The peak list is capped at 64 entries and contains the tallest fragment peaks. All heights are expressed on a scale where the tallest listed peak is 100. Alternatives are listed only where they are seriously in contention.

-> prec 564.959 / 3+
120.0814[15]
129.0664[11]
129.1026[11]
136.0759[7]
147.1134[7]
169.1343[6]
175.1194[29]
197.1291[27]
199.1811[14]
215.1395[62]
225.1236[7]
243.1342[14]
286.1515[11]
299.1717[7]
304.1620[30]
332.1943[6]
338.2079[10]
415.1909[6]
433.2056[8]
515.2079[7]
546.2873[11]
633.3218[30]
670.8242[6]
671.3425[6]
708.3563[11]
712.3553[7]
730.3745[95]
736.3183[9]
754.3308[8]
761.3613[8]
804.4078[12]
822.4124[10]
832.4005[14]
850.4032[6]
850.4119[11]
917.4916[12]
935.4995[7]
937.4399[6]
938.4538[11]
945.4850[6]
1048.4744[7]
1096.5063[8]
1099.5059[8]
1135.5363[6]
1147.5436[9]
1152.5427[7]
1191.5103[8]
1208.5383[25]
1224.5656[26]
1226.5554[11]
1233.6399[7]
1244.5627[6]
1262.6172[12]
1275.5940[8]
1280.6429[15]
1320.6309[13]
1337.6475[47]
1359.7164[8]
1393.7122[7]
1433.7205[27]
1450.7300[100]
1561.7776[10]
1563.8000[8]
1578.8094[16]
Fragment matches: nothing assigned
Peptide matches: unassigned

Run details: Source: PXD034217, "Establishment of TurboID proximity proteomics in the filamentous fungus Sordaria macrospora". The sample under study is from Sordaria macrospora. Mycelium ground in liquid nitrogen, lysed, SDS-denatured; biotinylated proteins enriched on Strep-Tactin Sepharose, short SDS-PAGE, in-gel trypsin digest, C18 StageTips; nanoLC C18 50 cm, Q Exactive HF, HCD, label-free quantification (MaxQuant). The sample: material: mycelium; medium: Sordaria Westergaard's medium with 50 nM biotin and 40 mg/L arginine; time: 4 days growth; treatment: biotin boost 10 µM, 30 min; extract: biotin affinity purification (Strep-Tactin). Digestion of the proteins employed trypsin. Acquisition instrument: Q Exactive HF. Multiply charged fragments may be listed at their singly charged m/z, since the data were charge-deconvoluted.